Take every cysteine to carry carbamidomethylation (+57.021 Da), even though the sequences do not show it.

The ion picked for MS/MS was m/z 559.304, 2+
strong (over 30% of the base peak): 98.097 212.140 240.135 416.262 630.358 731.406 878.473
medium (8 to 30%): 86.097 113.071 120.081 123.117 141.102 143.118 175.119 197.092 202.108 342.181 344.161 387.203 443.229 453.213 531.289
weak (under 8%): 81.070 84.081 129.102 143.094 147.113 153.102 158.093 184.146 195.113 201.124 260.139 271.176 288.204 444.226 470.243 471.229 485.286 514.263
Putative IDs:
  (+26.02)-VNFTVDQIR [85%]
Modifications: an acetaldehyde adduct on the N-terminus
Share of listed intensity explained: 74%
Bonds covered: 7 of 8
Species: Mus musculus
Observed mass: 1116.593 Da
Residues whose order the peaks leave open: V1-N2
Matched peaks:
175.119  y1
288.204  y2
416.262  y3
531.289  y4
630.358  y5
731.406  y6
878.473  y7
240.135  b2
387.203  b3
158.093  y1-NH3
271.176  y2-NH3
514.263  y4-NH3
470.243  b4-H2O
471.229  b4-NH3
98.097  a1
212.140  a2
201.124  int(TV)
86.097  Imm-L/I
120.081  Imm-F

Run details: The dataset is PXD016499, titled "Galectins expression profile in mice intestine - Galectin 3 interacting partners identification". Taxon: Mus musculus. The sample: strain: C57BL/6; material: jejunum enterocytes. For digestion, trypsin was used. Tandem mass spectra were obtained by HCD.